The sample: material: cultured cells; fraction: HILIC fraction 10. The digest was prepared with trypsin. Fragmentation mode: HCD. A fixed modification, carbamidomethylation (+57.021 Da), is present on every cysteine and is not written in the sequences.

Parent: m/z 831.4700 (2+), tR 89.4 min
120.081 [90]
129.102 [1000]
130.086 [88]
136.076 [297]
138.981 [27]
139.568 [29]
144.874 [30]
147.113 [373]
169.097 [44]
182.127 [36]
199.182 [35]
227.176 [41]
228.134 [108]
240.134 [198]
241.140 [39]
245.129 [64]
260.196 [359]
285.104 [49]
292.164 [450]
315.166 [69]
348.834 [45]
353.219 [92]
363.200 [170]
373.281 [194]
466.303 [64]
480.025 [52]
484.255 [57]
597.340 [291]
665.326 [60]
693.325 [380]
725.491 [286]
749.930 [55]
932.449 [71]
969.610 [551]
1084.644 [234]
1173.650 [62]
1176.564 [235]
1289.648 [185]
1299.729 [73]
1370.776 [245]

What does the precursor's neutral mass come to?
1660.925 Da, from (m/z − 1.00728) × 2.

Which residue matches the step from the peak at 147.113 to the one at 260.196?
The interval measures 113.083 and matches leucine or isoleucine (L/I), residue mass 113.084.

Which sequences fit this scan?
YKASQDPFPAAIILK
Reliability: confident
Alternatives: n/a

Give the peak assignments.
{"129.102": "y1-H2O", "969.610": "y9", "292.164": "b2", "693.325": "b6", "147.113": "y1", "260.196": "y2", "136.076": "imm(Y)", "597.340": "PFPAAI internal", "725.491": "y7", "1370.776": "y13", "1176.564": "b11", "1084.644": "y10", "240.134": "PAA internal", "373.281": "y3", "1289.648": "b12", "363.200": "b3", "353.219": "PAAI internal", "120.081": "imm(F)", "130.086": "y1-NH3", "1299.729": "y12", "245.129": "PF internal", "466.303": "PAAII internal", "665.326": "a6", "484.255": "PFPAA internal", "749.930": "y14++", "169.097": "PA internal", "227.176": "II internal", "199.182": "II-CO internal"}

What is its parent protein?
Lymphokine-activated killer T-cell-originated protein kinase (PBK, Q96KB5), residues 131 to 145.

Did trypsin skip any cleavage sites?
Cleavage did not occur after K2; the total is 1.

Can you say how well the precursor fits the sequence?
We calculate m/z 831.4667, so the error is +4.0 ppm.